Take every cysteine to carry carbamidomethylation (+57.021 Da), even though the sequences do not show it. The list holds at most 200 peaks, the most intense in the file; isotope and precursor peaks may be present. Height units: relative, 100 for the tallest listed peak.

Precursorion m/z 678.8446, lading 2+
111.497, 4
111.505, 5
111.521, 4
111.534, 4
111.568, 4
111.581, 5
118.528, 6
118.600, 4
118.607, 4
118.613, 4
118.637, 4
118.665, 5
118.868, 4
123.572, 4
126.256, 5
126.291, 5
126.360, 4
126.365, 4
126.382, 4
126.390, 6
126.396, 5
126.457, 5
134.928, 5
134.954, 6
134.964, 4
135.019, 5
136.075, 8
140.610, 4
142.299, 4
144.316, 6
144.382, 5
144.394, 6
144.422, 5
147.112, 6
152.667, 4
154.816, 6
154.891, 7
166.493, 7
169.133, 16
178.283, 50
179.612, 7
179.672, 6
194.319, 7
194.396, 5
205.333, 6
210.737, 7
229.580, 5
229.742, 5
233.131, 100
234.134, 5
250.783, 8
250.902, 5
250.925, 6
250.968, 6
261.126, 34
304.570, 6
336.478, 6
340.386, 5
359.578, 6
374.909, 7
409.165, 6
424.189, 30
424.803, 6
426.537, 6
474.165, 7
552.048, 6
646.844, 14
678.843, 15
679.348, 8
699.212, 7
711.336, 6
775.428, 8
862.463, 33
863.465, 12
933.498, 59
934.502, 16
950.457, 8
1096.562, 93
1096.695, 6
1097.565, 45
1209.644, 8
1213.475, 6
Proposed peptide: M[+15.9949]IYASSK[+114.0429]DAIK (good); else M[+15.9949]IYASSKDAIK[+114.0429] (speculative)
Too few site-determining ions to place the modification firmly.
Modified residues: oxidation on M1 and a diglycine remnant of ubiquitin on K7
Molecular formula: C58H97N15O20S
Monoisotopic mass: 1355.6755 Da
Precursor error: -0.6 ppm
Share of listed intensity explained: 55%
Bonds covered: 6 of 10
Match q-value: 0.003
Peaks accounted for for the first candidate:
| m/z | ion |
|---|---|
| 136.08 | Y immonium |
| 147.11 | y1 |
| 233.13 | a2 |
| 234.13 | a2 13C |
| 261.13 | b2 |
| 424.19 | b3 |
| 646.84 | precursor-CH4SO^2 |
| 678.84 | precursor^2 |
| 679.35 | precursor^2 13C |
| 775.43 | y6 |
| 862.46 | y7 |
| 863.47 | y7 13C |
| 933.50 | y8 |
| 934.50 | y8 13C |
| 1096.56 | y9 |
| 1097.57 | y9 13C |
| 1209.64 | y10 |

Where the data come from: The analysed material came from Homo sapiens. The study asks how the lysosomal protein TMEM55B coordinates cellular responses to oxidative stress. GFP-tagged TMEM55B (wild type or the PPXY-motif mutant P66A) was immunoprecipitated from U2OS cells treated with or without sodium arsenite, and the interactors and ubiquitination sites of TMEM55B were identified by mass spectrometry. The sample: strain: U2OS; material: cells; genotype: overexpression of TMEM55B-GFP; extract: GFP immunoprecipitation, gel bands. Enzymatic digestion was performed using trypsin. Spectra were recorded on Orbitrap Fusion Lumos using HCD fragmentation.